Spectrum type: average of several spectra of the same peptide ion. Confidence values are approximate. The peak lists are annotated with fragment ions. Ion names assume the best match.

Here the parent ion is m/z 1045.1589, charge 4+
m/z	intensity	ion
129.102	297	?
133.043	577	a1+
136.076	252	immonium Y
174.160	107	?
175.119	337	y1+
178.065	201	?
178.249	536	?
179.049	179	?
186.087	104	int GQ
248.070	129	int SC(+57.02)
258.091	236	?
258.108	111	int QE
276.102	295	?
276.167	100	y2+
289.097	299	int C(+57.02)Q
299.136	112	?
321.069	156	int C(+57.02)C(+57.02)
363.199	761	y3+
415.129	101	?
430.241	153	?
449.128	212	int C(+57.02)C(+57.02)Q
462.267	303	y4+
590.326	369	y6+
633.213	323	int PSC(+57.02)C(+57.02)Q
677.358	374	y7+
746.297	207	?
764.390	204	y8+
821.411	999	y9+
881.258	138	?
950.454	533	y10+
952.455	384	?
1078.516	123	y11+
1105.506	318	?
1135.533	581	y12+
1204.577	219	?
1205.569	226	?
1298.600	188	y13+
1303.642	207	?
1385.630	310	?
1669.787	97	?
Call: C(+57.02)ETSC(+57.02)C(+57.02)QPSC(+57.02)C(+57.02)QTSSC(+57.02)GTGC(+57.02)GIGGGIGYGQEGSSGAVSTR, probability 90%
Modifications: carbamidomethylation on C1, carbamidomethylation on C5, carbamidomethylation on C6, carbamidomethylation on C10, carbamidomethylation on C11, carbamidomethylation on C16 and carbamidomethylation on C20 | Intensity explained: 62% | Backbone bonds with an ion: 12 of 39 | Source protein: Keratin-associated protein 1-3 (KRTAP1-3, Q8IUG1) | Protein's organism: Homo sapiens | Order not shown by the fragments: C1-G27, G35-A36

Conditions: The sample derives from Homo sapiens. Fragmented by HCD.